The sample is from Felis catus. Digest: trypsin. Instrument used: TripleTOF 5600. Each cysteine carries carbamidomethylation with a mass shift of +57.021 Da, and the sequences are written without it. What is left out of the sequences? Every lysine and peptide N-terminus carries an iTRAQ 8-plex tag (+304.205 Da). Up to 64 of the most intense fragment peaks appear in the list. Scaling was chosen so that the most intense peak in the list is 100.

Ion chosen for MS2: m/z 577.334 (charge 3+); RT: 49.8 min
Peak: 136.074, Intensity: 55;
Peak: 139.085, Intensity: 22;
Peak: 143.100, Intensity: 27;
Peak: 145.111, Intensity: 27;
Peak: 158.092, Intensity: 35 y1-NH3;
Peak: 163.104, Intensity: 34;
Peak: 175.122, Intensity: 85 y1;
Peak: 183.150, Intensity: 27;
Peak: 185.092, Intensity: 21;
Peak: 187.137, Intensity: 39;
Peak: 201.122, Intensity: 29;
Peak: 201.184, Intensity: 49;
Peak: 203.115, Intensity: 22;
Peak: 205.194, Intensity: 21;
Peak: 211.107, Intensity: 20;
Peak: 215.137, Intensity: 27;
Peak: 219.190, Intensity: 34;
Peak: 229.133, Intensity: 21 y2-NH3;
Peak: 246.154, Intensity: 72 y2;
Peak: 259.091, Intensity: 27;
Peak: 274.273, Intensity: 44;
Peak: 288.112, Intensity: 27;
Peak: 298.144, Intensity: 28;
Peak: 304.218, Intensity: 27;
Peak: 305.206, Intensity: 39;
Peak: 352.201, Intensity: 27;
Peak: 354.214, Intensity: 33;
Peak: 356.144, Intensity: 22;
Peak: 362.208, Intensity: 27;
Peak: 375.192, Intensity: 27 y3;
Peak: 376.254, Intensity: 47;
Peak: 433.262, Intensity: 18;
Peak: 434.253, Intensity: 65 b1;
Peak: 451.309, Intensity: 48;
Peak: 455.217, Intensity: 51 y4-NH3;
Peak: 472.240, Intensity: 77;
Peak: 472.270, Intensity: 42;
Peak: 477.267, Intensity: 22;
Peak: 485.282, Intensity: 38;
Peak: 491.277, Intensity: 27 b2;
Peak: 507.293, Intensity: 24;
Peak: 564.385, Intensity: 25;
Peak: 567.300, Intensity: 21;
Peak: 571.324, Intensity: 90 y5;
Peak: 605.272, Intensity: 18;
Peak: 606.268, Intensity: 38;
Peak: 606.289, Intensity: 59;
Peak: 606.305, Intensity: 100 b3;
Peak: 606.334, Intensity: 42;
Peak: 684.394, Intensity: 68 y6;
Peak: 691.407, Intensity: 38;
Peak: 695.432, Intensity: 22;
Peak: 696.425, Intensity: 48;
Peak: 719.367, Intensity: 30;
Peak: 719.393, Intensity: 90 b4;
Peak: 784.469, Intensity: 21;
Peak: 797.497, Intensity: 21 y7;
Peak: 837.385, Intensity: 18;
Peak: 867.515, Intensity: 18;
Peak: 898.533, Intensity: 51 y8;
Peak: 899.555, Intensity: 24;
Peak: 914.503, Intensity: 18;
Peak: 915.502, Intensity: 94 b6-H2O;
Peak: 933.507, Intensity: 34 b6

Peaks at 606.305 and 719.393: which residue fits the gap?
The residue mass of leucine or isoleucine (L/I) is 113.084, which matches the gap of 113.088.

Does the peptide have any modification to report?
Negative.

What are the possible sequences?
* EGDLITLLVPEAR: 0.99

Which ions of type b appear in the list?
b1, b2, b3, b4 and b6.